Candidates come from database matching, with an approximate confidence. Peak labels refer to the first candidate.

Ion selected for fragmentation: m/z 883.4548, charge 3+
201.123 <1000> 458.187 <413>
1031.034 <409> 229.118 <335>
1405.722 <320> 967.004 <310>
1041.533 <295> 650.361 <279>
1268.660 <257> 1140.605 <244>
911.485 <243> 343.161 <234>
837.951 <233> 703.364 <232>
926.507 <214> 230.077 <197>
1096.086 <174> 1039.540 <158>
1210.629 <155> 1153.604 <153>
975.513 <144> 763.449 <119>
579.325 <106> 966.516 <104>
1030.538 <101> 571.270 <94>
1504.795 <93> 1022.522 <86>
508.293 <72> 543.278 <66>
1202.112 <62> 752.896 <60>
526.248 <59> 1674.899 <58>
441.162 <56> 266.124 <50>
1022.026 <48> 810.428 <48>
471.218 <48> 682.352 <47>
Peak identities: 508.293 (y4), 579.325 (y5), 650.361 (y6), 763.449 (y7), 926.507 (y8), 1041.533 (y9), 1140.605 (y10), 1268.660 (y11), 1405.722 (y12), 703.364 (y12++), 1504.795 (y13), 752.896 (y13++), 1674.899 (y15), 837.951 (y15++), 911.485 (y16++), 975.513 (y17++), 1039.540 (y18++), 1096.086 (y19++), 1153.604 (y20++), 1210.629 (y21++), 229.118 (b2), 343.161 (b3), 458.187 (b4), 571.270 (b5), 966.516 (y17-H2O++), 967.004 (y17-NH3++), 1030.538 (y18-H2O++), 1031.034 (y18-NH3++), 1202.112 (y21-NH3++), 441.162 (b4-NH3), 201.123 (a2), 543.278 (a5), 230.077 (internal-ND), 266.124 (internal-HQ), 471.218 (internal-NDLQ)
Shortlist:
  DINDLQQFGLVHQVDYIAASFVR (secure)
Elemental formula: C120H182N32O36; Theoretical neutral mass: 2647.3395 Da; Cleavages seen: 17 of 22; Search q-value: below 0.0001; Organism: Ectocarpus siliculosus; Residues the ladder does not order: D1-I2, G9-L10, S20-R23

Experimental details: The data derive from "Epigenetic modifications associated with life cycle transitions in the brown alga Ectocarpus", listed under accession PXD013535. The sample under study is from Ectocarpus siliculosus. Recorded for this sample: strain: Ec32; material: histones from isolated nuclei; extract: acid-extracted histones, SDS-PAGE gel band, protease digest. Proteins were digested with trypsin. Measured on Q Exactive HF-X (HCD).